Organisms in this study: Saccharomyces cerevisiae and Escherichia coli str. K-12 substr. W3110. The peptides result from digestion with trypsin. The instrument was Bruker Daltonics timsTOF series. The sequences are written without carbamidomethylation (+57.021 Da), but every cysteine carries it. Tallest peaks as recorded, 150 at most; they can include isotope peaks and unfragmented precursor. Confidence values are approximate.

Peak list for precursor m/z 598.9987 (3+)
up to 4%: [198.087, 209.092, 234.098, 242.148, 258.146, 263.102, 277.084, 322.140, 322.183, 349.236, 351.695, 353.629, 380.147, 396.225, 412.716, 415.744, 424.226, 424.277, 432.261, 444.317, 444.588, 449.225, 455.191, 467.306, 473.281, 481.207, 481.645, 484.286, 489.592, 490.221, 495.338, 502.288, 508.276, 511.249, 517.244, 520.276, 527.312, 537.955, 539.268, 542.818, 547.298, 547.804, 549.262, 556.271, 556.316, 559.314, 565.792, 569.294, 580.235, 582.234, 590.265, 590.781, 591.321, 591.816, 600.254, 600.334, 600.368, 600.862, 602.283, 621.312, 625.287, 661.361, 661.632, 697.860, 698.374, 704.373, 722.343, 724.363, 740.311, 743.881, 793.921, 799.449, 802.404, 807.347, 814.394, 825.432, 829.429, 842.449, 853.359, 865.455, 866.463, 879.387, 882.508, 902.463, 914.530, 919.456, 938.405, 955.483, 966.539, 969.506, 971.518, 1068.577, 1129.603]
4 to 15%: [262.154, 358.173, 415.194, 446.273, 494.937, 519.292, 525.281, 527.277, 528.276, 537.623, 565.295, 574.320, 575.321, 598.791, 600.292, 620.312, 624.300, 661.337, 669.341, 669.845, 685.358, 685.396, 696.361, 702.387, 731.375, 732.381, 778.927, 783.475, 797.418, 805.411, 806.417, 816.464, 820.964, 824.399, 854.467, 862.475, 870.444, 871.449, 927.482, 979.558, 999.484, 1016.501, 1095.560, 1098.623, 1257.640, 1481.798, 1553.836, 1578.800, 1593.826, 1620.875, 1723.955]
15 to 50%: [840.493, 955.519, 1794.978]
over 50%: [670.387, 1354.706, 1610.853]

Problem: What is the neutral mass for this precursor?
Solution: 1793.974 Da, obtained as 3 × (m/z − 1.00728).

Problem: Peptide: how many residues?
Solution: Residue count: 16.

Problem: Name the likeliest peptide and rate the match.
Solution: ALGAKPQINAEEEIRR
Confidence: 0.99

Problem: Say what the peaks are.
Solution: y5 = 702.387; y5++ = 351.695; y7 = 902.463; y8 = 1016.501; y9 = 1129.603; y9++ = 565.295; y10 = 1257.640; y11 = 1354.706; y13 = 1553.836; y14 = 1610.853; y14+++ = 537.623; y15 = 1723.955; y15++ = 862.475; y15+++ = 575.321; b3 = 242.148; b11++ = 547.298; b15 = 1620.875; y4-NH3 = 556.316; y5-NH3 = 685.358; y6-NH3 = 814.394; y8-NH3 = 999.484; y10-H2O++ = 620.312; y11-NH3++ = 669.341; y14-NH3 = 1593.826; y14-NH3++ = 797.418; b14-NH3++ = 724.363; prec = 1794.978; y14+++ 13C = 537.955; b11++ 13C = 547.804; y9++ 13C = 565.792
Looks chimeric with: NKDGIPAVVER, 2+, precursor 599.33. Ions: b3 = 358.173; b4 = 415.194; b5 = 528.276; y6 = 670.387; b7 = 696.361; y8 = 840.493; y9 = 955.519